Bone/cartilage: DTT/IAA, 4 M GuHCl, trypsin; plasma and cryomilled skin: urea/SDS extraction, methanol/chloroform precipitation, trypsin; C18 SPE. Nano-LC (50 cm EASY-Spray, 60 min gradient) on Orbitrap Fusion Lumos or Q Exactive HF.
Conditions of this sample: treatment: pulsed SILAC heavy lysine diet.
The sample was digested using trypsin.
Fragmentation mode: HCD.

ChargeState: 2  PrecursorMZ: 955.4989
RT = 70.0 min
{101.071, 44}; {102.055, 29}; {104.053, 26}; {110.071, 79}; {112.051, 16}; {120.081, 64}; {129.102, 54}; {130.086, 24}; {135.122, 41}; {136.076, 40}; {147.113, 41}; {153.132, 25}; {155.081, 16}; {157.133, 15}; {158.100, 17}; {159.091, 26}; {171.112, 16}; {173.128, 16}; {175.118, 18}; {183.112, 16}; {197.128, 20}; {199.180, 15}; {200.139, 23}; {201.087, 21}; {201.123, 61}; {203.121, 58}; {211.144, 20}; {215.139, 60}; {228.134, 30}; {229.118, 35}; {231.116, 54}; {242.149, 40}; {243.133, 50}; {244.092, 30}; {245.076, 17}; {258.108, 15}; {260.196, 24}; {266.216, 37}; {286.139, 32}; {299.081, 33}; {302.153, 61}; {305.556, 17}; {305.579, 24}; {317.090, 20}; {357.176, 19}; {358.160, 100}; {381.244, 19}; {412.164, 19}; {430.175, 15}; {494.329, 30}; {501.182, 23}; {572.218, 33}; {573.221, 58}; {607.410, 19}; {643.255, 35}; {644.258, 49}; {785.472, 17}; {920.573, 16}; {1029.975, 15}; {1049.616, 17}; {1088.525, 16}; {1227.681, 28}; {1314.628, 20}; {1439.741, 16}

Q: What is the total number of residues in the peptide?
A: 17 residues.

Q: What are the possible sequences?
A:
- IEDLGDSMEEALILDIK(+6)	0.90

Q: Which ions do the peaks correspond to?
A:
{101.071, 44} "unknown"; {102.055, 29} "imm E"; {104.053, 26} "imm M"; {110.071, 79} "unknown"; {112.051, 16} "unknown"; {120.081, 64} "unknown"; {129.102, 54} "unknown"; {130.086, 24} "unknown"; {135.122, 41} "y1-H2O"; {136.076, 40} "unknown"; {147.113, 41} "unknown"; {153.132, 25} "y1"; {155.081, 16} "unknown"; {157.133, 15} "unknown"; {158.100, 17} "unknown"; {159.091, 26} "unknown"; {171.112, 16} "unknown"; {173.128, 16} "unknown"; {175.118, 18} "unknown"; {183.112, 16} "unknown"; {197.128, 20} "unknown"; {199.180, 15} "unknown"; {200.139, 23} "unknown"; {201.087, 21} "unknown"; {201.123, 61} "unknown"; {203.121, 58} "unknown"; {211.144, 20} "unknown"; {215.139, 60} "a2"; {228.134, 30} "unknown"; {229.118, 35} "unknown"; {231.116, 54} "unknown"; {242.149, 40} "unknown"; {243.133, 50} "b2"; {244.092, 30} "unknown"; {245.076, 17} "unknown"; {258.108, 15} "unknown"; {260.196, 24} "unknown"; {266.216, 37} "y2"; {286.139, 32} "internal-DLG"; {299.081, 33} "unknown"; {302.153, 61} "unknown"; {305.556, 17} "unknown"; {305.579, 24} "unknown"; {317.090, 20} "unknown"; {357.176, 19} "unknown"; {358.160, 100} "b3"; {381.244, 19} "y3"; {412.164, 19} "unknown"; {430.175, 15} "unknown"; {494.329, 30} "y4"; {501.182, 23} "unknown"; {572.218, 33} "unknown"; {573.221, 58} "unknown"; {607.410, 19} "y5"; {643.255, 35} "unknown"; {644.258, 49} "unknown"; {785.472, 17} "unknown"; {920.573, 16} "y8"; {1029.975, 15} "unknown"; {1049.616, 17} "y9"; {1088.525, 16} "unknown"; {1227.681, 28} "unknown"; {1314.628, 20} "unknown"; {1439.741, 16} "y13"

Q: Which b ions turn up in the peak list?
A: b2 and b3.

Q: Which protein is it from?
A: Spectrin alpha chain, erythrocytic 1 (Spta1, P08032), residues 2212 to 2228.

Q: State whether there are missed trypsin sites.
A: No.